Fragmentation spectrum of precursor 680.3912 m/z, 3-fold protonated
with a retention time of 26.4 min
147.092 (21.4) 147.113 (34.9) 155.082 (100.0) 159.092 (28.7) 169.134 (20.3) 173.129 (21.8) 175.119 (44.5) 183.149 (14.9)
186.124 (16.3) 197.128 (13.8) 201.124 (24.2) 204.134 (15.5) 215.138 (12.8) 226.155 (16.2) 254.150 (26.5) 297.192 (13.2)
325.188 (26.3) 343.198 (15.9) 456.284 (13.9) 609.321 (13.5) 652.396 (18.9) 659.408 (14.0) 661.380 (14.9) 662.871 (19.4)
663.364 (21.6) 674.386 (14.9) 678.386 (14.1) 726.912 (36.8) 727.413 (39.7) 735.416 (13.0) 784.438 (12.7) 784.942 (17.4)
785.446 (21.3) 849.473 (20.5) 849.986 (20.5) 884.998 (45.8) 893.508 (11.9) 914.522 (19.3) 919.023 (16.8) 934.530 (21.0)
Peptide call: GPVAEVARGALSPSFVRGLR
P(correct): 0.60
Labelled peaks: [(155.082, "b2"), (169.134, "int PV-CO"), (173.129, "int LS-CO"), (175.119, "y1"), (197.128, "int PV"), (201.124, "int LS"), (226.155, "a3"), (254.150, "b3"), (297.192, "a4"), (325.188, "b4"), (661.380, "y19+++"), (674.386, "prec-H2O+++"), (735.416, "y14-NH3++"), (849.473, "y16-NH3++"), (884.998, "y17-NH3++"), (893.508, "y17++"), (914.522, "y8-NH3"), (934.530, "y18-NH3++")]

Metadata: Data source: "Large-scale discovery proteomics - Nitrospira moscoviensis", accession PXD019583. Sample species: Nitrospira moscoviensis. Sample details: strain: M-1; genome: NZ_CP011801.1; material: cells; medium: NOB mineral salts medium with nitrite; setting: membrane bioreactor, steady state; extract: membrane protein fraction (DDM solubilised). Proteins were proteolysed with trypsin. These spectra were measured on Q Exactive.